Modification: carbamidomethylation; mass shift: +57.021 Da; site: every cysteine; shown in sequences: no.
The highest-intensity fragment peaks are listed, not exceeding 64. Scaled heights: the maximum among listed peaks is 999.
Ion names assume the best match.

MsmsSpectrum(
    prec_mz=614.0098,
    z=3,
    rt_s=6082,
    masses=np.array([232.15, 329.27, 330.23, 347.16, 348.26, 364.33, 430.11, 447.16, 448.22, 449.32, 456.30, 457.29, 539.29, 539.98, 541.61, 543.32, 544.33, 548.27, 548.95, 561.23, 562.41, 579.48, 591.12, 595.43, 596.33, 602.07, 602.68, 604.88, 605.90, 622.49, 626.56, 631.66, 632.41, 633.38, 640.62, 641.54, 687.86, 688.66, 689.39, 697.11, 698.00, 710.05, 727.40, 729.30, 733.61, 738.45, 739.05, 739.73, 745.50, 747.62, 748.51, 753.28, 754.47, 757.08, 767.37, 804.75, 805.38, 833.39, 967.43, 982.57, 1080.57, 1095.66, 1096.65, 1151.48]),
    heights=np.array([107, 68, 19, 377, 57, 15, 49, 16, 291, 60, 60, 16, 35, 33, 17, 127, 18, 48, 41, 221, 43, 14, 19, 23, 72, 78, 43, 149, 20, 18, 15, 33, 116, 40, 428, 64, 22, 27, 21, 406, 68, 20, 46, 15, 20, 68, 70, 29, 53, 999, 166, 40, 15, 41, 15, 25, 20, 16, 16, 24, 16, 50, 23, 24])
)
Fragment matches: y2+ +GR 232.15, y3+ +N(+0.98) 347.16, y4+ +T 448.22, y5+ +L 561.23, y6+ +A 632.41, y7+ +I 745.50, b4+ 456.30, b9+ 982.57, b10+ +I 1095.66, b10++ 548.27, b11++ +I 604.88, b12++ +A 640.62, b13++ +L 697.11, b14++ +T 747.62, y3-H2O+ 329.27, y5-H2O+ 543.32, y7-H2O+ 727.40, b10-H2O++ 539.29, b14-H2O++ 738.45, y4+ isotope 449.32, b4+ isotope 457.29, y5-H2O+ isotope 544.33, y5+ isotope 562.41, y6+ isotope 633.38, b10+ isotope 1096.65
Top candidate: KVDLPDNLSIIALTN(+0.98)GR
Reliability: near certain, 98%
Next best: none close
Elemental formula: C80H138N22O27; Precursor mass error: -1.4 ppm; Cleavages seen: 8 of 16; Source protein: VWFD domain-containing protein (A0A516EZ61); Location: 213-229; Taxon: Amphora coffeiformis; Measured neutral mass: 1839.008 Da; Residues the ladder does not order: K1-L4, P5-S9, G16-R17

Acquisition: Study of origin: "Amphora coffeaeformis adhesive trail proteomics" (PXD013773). The sample was taken from Amphora coffeiformis. The sample was digested using trypsin. Low-resolution MS/MS; allow 0.5 m/z on fragment masses.